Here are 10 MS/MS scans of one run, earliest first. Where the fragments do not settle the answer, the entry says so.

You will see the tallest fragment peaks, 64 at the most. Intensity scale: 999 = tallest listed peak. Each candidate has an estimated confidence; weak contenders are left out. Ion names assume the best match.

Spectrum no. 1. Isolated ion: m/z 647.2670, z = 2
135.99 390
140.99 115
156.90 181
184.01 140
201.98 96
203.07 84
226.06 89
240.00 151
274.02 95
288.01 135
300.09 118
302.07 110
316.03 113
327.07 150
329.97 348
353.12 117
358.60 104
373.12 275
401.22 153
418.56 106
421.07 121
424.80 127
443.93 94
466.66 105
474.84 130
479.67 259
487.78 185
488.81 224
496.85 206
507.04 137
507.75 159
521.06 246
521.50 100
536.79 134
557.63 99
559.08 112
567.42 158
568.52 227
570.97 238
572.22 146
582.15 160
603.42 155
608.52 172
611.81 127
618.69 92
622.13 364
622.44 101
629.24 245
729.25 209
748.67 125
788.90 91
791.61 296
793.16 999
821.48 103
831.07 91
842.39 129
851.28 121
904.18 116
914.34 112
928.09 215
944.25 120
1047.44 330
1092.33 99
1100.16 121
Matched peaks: no assignments
ID: unknown

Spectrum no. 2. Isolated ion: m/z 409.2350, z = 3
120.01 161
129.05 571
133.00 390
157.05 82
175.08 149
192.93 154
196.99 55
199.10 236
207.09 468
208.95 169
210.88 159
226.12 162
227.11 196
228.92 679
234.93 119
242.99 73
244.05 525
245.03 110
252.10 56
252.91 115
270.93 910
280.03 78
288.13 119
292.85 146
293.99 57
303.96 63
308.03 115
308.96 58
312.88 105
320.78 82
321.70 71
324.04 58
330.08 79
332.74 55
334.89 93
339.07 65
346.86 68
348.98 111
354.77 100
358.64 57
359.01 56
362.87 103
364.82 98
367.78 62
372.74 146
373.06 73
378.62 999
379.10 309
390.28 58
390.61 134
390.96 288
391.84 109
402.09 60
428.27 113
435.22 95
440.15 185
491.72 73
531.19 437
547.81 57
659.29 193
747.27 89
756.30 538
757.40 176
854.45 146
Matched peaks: y1 +R 175.08 | y2 +L 288.13 | y3 +N 402.09 | y4 +E 531.19 | y5 +K 659.29 | y5(2+) 330.08 | y6 +P 756.30 | y6(2+) 378.62 | y6(3+) 252.91 | y7(2+) +I 435.22 | y8(2+) +I 491.72 | b2 +DQ 244.05 | y1-H2O 157.05 | y6 13C 757.40
ID: DQIIPKENLR [99%]

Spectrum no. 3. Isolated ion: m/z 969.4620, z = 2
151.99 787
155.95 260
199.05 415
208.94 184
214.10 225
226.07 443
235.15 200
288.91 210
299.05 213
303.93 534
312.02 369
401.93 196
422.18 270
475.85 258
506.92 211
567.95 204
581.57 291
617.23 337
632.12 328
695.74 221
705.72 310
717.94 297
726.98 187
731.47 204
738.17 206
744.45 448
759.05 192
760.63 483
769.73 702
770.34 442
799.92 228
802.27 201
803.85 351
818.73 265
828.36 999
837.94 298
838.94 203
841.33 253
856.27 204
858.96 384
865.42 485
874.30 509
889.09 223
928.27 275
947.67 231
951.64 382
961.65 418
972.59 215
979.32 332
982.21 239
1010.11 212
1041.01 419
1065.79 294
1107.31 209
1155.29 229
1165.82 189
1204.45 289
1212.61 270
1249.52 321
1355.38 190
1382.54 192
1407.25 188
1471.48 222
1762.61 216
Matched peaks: no assignments
ID: no reliable match

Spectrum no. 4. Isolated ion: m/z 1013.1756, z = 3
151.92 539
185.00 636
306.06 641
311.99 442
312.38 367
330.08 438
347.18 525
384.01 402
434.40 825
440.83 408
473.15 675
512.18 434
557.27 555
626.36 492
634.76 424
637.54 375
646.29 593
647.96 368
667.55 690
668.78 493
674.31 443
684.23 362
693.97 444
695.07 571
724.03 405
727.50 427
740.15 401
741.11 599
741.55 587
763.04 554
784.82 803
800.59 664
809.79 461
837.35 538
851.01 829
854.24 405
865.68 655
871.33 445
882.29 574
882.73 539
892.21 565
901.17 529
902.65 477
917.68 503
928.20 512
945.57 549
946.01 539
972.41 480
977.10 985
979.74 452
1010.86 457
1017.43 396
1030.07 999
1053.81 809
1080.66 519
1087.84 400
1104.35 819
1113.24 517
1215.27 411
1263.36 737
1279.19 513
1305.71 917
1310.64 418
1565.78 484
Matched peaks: no assignments
ID: not identified

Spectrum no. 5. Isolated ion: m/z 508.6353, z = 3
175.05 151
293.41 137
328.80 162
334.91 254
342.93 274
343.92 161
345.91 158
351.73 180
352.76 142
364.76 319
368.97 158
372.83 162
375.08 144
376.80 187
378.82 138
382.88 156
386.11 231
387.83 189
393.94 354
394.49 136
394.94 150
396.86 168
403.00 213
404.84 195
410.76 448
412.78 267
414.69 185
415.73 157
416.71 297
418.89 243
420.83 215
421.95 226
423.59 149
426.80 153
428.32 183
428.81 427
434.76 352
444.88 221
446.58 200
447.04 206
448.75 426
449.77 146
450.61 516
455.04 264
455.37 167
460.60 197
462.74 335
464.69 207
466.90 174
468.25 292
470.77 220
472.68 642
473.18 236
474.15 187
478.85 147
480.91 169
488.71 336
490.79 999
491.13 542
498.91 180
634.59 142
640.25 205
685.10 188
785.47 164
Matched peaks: no assignments
ID: no reliable match

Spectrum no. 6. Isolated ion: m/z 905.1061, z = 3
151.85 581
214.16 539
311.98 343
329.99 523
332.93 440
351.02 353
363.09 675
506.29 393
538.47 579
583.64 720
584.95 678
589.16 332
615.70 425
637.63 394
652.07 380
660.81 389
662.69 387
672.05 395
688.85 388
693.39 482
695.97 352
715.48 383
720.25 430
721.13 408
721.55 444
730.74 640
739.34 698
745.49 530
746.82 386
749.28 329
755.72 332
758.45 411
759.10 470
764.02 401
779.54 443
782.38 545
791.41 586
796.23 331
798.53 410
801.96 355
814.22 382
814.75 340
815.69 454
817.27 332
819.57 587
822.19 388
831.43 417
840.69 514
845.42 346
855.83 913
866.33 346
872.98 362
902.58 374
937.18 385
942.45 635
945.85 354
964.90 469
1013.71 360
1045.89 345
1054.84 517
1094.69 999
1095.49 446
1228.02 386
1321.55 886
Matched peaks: no assignments
ID: no peptide assigned

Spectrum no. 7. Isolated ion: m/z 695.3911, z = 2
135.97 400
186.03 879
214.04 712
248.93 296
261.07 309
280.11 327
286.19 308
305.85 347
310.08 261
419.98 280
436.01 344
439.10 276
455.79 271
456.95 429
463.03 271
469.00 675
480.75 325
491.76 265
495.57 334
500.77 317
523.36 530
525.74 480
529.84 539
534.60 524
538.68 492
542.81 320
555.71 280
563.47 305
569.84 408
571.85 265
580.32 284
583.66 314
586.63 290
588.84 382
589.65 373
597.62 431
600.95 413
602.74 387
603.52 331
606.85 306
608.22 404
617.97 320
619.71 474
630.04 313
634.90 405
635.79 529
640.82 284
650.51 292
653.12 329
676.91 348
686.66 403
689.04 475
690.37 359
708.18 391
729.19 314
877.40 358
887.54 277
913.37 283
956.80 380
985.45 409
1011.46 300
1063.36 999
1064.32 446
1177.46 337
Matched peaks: y5 608.22 | y11(2+) 602.74 | b5 469.00 | b2 or y2-H2O 186.03 | imm. Y 135.97
ID: GQVLATPDIYKGK [15%]; alternatively NVIGELQLVYNK [10%]
The evidence is split between these peptides.

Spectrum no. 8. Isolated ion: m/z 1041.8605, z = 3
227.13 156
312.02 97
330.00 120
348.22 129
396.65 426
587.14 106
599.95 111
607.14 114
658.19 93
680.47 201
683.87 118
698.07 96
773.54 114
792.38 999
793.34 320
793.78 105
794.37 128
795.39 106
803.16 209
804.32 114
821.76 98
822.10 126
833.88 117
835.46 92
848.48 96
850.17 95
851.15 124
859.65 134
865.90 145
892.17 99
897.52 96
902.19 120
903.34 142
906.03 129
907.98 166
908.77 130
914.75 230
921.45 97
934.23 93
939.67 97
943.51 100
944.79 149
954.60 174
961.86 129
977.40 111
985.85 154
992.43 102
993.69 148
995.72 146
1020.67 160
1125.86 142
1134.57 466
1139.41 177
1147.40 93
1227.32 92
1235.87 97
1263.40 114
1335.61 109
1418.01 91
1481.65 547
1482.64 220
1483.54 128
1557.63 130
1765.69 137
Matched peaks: y7(2+) 348.22 | y8 +P 792.38 | y8(2+) 396.65 | y9 +E 921.45 | y10 +A 992.43 | y11 +F 1139.41 | y15(2+) 773.54 | y16(2+) +P 822.10 | y19(2+) +EAM[Oxidation] 995.72 | b2 +LL 227.13 | b6 680.47 | b10 1134.57 | b13 +EAM[Oxidation] 1481.65 | b15(2+) +PS 833.88 | b23(2+) 1263.40 | y9-H2O 903.34 | y8 13C 793.34 | b13 13C 1482.64
ID: LLLALRNPQDEAM[Oxidation]PSDGM[Oxidation]FAEPPPALAAR [90%]

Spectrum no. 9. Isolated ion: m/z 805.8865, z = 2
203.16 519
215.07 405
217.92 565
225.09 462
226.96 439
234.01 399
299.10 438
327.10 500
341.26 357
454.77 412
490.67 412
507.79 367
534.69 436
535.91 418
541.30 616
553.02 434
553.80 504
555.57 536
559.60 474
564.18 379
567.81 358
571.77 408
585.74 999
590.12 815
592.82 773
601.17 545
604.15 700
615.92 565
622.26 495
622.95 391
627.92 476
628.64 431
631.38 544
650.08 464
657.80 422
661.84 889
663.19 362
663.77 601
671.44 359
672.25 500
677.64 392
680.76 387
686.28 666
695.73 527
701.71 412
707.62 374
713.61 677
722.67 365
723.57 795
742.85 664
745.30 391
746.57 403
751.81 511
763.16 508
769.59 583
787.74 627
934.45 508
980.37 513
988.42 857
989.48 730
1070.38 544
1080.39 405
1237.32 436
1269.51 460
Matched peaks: no assignments
ID: unidentified

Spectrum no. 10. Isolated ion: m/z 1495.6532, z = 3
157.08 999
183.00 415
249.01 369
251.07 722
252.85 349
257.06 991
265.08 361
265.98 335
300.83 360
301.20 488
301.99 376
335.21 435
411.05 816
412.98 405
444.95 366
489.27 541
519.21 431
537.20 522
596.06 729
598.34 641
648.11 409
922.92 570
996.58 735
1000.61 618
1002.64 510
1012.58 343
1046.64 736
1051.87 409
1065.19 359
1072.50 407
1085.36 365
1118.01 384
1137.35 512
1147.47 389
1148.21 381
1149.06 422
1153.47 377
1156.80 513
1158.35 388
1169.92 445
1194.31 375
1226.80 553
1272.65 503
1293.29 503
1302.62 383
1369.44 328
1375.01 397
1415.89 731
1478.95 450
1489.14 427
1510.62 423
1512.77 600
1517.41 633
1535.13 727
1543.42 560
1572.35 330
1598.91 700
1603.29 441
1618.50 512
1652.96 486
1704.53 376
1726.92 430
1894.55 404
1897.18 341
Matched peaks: no assignments
ID: unassigned

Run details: Species: Cupriavidus necator H16. Sample conditions: strain: H16 (ATCC 17699); material: cell pellet; medium: defined minimal medium DSM 55 modified. Digested with trypsin. Instrument of acquisition: Orbitrap Fusion Lumos. MS2 resolution: low (0.5 m/z tolerance).